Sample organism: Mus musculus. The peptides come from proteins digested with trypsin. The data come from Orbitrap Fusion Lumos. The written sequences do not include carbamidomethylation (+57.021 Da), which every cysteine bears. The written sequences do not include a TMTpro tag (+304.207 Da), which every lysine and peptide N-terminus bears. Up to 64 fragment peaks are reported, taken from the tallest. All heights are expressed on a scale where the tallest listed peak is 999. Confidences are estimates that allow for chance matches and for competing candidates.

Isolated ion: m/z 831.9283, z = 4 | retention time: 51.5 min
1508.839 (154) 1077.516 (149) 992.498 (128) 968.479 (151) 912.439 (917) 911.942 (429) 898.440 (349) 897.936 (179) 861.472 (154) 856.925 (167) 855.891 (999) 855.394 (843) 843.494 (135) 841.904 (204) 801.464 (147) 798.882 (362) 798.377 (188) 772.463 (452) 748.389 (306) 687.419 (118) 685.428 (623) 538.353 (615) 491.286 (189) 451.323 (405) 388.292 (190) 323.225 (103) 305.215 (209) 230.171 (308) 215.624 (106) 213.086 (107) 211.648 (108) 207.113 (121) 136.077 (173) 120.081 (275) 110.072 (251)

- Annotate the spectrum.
  y1+ +K at 451.323, y2+ +S at 538.353, y3+ +F at 685.428, y4+ +S at 772.463, b2+ +AD at 491.286, b4+ +QE at 748.389, b5+ +L at 861.472, b6+ +M at 992.498, b11++ at 798.377, b12++ +N at 855.394, b13++ +I at 911.942, b14++ +I at 968.479, Imm-H at 110.072, Imm-F at 120.081, Imm-Y at 136.077, intact tag at 305.215, b12++ M+1 at 855.891, b13++ M+1 at 912.439

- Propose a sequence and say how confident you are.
  ADQELMTYSHDNIICGITSVSFSK
Conf.: almost certain

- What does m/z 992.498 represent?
  Ion b6+ is the peak at m/z 992.498: the first 6 residues (ADQELM), charge 1+.

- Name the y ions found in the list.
  y1, y2, y3 and y4.